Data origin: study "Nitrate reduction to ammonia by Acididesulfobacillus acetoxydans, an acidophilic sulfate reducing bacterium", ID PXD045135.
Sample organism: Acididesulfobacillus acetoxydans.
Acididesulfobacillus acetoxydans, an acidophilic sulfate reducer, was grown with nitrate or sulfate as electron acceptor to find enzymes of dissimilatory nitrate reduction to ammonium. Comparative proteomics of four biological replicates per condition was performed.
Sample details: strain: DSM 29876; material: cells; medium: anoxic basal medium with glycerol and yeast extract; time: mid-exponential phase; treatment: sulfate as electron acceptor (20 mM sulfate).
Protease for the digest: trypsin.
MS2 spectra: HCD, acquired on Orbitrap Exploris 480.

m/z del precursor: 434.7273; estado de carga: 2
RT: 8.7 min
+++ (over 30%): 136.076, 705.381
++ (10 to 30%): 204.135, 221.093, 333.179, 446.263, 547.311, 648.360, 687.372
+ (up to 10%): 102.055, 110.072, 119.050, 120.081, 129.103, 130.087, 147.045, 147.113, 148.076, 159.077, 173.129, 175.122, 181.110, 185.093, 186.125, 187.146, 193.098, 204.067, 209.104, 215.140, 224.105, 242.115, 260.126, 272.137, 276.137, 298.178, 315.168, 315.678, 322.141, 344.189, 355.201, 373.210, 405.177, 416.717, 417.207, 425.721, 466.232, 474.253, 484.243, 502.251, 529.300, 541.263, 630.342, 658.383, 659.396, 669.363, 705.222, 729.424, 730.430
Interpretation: YGTTLEGK, secure, 99%
Calculated mass: 867.4338 Da
Precursor neutral mass: 867.440 Da
Stretches of unproven order: none
Peak annotations:
mz,ion
102.055,Imm-E
129.103,y1-H2O
130.087,y1-NH3
136.076,Imm-Y
147.113,y1
159.077,GT internal
186.125,y2-H2O
187.146,TL-CO internal
193.098,a2
204.135,y2
215.140,TL internal
221.093,b2
242.115,GTT-H2O internal
260.126,GTT internal
315.168,y3-H2O
315.678,y6-H2O 2+
322.141,b3
333.179,y3
344.189,y7-H2O 2+
373.210,GTTL internal
405.177,b4-H2O
425.721,precursor-H2O 2+
446.263,y4
529.300,y5-H2O
547.311,y5
630.342,y6-H2O
648.360,y6
687.372,y7-H2O
705.381,y7